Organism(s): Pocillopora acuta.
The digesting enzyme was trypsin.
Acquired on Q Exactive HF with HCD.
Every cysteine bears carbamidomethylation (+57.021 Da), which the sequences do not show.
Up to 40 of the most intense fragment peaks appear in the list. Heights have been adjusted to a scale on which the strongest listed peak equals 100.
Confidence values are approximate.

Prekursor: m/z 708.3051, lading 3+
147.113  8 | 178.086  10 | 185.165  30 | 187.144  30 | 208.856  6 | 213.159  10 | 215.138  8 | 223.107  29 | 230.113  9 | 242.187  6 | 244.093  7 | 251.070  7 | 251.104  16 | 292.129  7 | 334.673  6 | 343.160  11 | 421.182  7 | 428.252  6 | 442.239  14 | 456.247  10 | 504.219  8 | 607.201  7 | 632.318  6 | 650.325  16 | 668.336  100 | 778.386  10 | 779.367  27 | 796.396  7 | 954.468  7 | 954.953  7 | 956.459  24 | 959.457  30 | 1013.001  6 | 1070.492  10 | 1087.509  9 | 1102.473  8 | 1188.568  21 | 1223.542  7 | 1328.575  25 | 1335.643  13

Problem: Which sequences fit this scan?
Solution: YSDDGSYFTQYQPEGHTK
Confidence in the match: 0.99

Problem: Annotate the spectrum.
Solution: 147.113 (y1+) | 223.107 (a2+) | 230.113 (int TQ) | 251.104 (b2+) | 292.129 (int QY) | 334.673 (y6++) | 421.182 (int PEGH) | 442.239 (y4+) | 607.201 (b6-H2O+) | 650.325 (y6-H2O+) | 668.336 (y6+) | 778.386 (y7-H2O+) | 779.367 (y7-NH3+) | 796.396 (y7+) | 959.457 (y8+) | 1070.492 (y9-NH3+) | 1087.509 (y9+) | 1188.568 (y10+) | 1335.643 (y11+)

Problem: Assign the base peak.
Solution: At m/z 668.336: y6+, corresponding to the last 6 residues (PEGHTK), charge 1+.

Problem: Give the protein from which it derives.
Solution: F5/8 type C domain-containing protein (PMEA_00001636, A0AAU9WC88, Pocillopora meandrina), residues 1246 to 1263.

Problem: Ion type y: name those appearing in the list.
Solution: y1, y4, y6, y7, y8, y9, y10 and y11.

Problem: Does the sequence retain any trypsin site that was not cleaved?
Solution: Zero missed sites.